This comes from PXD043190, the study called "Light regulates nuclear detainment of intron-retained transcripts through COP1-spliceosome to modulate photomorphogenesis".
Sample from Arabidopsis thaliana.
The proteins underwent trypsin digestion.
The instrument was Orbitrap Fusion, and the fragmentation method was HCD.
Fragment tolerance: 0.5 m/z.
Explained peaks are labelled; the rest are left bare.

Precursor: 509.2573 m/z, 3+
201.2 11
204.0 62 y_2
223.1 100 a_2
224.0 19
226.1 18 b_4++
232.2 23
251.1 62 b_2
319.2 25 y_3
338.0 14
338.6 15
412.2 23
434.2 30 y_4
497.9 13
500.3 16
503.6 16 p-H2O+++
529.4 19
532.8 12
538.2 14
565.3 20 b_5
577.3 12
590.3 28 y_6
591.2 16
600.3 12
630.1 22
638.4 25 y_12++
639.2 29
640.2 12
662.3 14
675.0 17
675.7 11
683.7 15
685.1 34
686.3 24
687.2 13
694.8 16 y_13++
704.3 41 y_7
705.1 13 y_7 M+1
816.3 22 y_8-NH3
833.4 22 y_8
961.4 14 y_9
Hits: {"HISLNKENGVDDGK": "99%"}
Formula: C63H104N20O24
Theoretical neutral mass: 1524.7532 Da
Precursor error: -2.1 ppm
Share of listed intensity explained: 56%
Cleavages seen: 10 of 13
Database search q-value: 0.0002
Neutral mass: 1524.750 Da
Residues whose order the peaks leave open: S3-L4, G9-V10, G13-K14